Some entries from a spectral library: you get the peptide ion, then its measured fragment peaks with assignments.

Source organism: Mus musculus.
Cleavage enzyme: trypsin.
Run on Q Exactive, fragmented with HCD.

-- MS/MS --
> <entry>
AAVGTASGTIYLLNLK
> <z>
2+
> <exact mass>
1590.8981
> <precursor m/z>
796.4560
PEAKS
110.071 ... 11
115.087 ... 49 (a2)
120.081 ... 22
129.102 ... 41 (y1-18)
130.086 ... 17 (y1-17)
131.081 ... 12 (int(GT-28))
133.086 ... 10
136.076 ... 19 (imm. Y)
141.066 ... 16 (int(GT-18))
143.081 ... 92 (b2)
143.118 ... 25 (int(AV-28))
145.097 ... 12 (int(TA-28))
147.113 ... 49 (y1)
155.081 ... 14 (int(TA-18))
157.097 ... 21 (int(VG))
159.076 ... 28 (int(GT))
167.081 ... 12
169.097 ... 15
169.133 ... 10
171.112 ... 20 (int(AV))
173.091 ... 12 (int(TA))
183.113 ... 12
184.108 ... 17
197.128 ... 51 (int(TI-18))
199.108 ... 16
200.139 ... 23 (int(LN-28))
212.103 ... 52 (int(GTA-18))
214.118 ... 17
215.139 ... 11 (int(TI))
226.119 ... 13
228.134 ... 53 (int(LN))
230.114 ... 26 (int(GTA))
240.134 ... 56 (int(VGT-18))
242.149 ... 34 (b3)
249.159 ... 14 (int(IY-28))
254.150 ... 19
256.128 ... 14
257.124 ... 10
258.145 ... 29 (int(VGT))
260.197 ... 30 (y2)
273.158 ... 10
277.154 ... 32 (int(IY))
283.140 ... 30
283.176 ... 25
285.191 ... 10
288.203 ... 12
299.135 ... 20
299.171 ... 21 (b4)
301.151 ... 36
311.171 ... 39
313.186 ... 13
329.182 ... 13 (int(AVGT))
337.186 ... 13
341.181 ... 22
341.218 ... 30 (int(LLN))
354.176 ... 38
354.213 ... 10
355.197 ... 21
357.214 ... 37 (y3-17)
372.187 ... 16
374.239 ... 96 (y3)
382.208 ... 32 (b5-18)
390.238 ... 16 (int(IYL))
398.202 ... 10
400.221 ... 10 (b5)
408.226 ... 12
412.217 ... 12
435.229 ... 13
441.209 ... 10
453.244 ... 26 (b6-18)
457.203 ... 12
470.298 ... 17 (y4-17)
487.322 ... 84 (y4)
504.245 ... 18
522.258 ... 19
540.281 ... 14 (b7-18)
548.309 ... 12
552.279 ... 10
570.292 ... 10
575.279 ... 11
600.325 ... 11
600.407 ... 59 (y5)
617.337 ... 23
635.337 ... 17
643.377 ... 10
655.022 ... 10
688.362 ... 12
733.348 ... 13
763.471 ... 98 (y6)
828.429 ... 13
846.436 ... 16
876.557 ... 39 (y7)
977.599 ... 21 (y8)
1034.623 ... 49 (y9)
1103.644 ... 15 (y10-18)
1121.654 ... 100 (y10)
1192.692 ... 40 (y11)
1293.739 ... 12 (y12)
1332.754 ... 12 (y13-18)
1350.762 ... 42 (y13)
Confidence: 0.99